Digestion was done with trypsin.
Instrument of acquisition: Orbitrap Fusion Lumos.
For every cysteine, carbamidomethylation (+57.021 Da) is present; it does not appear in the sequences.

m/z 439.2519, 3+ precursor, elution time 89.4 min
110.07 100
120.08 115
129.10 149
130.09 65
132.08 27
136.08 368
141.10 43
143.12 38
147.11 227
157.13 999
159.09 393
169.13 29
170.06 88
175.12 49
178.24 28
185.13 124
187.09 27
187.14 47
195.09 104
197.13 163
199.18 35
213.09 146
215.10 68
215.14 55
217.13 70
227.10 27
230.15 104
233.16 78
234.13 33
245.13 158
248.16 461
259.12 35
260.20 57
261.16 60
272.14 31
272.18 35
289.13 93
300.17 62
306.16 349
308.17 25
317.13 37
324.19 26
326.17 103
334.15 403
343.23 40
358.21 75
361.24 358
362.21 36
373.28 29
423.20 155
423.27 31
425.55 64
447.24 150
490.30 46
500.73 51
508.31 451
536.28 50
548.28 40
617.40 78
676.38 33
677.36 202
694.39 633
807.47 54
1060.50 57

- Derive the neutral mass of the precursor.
  1314.734 Da, which is the difference m/z − 1.00728 multiplied by 3.

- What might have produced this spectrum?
  GHIDLYPFILK
Match probability: 0.99

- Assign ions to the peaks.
  immonium H 110.07
immonium F 120.08
y1-H2O 129.10
y1-NH3 130.09
immonium Y 136.08
y1 147.11
y3 2+ 187.14
b2 195.09
y2 260.20
b3 308.17
y3 373.28
b4 423.20
b5 536.28
y5 617.40

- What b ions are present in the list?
  b2, b3, b4 and b5.

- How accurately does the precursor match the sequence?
  Calculated m/z 439.2518 implies an error of +0.2 ppm.

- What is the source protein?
  Thioredoxin domain-containing protein (g.24038, A0A1B6GKS1, Cuerna arida), residues 119 to 129.